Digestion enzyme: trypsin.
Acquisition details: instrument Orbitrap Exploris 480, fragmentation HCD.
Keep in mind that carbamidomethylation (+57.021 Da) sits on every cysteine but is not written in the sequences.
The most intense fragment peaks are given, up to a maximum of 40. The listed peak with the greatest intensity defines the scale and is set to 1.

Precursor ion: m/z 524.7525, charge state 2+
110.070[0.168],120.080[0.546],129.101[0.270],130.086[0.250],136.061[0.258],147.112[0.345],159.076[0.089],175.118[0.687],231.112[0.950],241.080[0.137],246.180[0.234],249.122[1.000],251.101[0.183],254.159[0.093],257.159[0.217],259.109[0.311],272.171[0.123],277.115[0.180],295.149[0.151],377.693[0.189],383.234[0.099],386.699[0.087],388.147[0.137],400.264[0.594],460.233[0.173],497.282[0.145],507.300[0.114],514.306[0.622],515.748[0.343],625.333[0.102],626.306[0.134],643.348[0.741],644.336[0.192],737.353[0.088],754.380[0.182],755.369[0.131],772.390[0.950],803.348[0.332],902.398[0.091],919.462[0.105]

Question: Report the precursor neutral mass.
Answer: With 1.00728 as the proton mass, (m/z − 1.00728) × 2 = 1047.490 Da.

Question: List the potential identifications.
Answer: EFEENPRK (high, 99%)

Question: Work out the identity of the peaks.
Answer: imm F 120.08; y1-H2O 129.10; y1-NH3 130.09; y1 147.11; a2 249.12; internal PR 254.16; b2-H2O 259.11; b2 277.12; y6-H2O 2+ 377.69; y3-NH3 383.23; y6 2+ 386.70; b3-H2O 388.15; y3 400.26; y7 2+ 460.23; y4-NH3 497.28; y4 514.31; prec-H2O 2+ 515.75; y5-H2O 625.33; y5 643.35; y6-H2O 754.38; y6-NH3 755.37; y6 772.39; b7 902.40; y7 919.46

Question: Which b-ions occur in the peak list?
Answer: b2 and b7.

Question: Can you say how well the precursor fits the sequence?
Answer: The computed m/z is 524.7565; the error is therefore -7.7 ppm.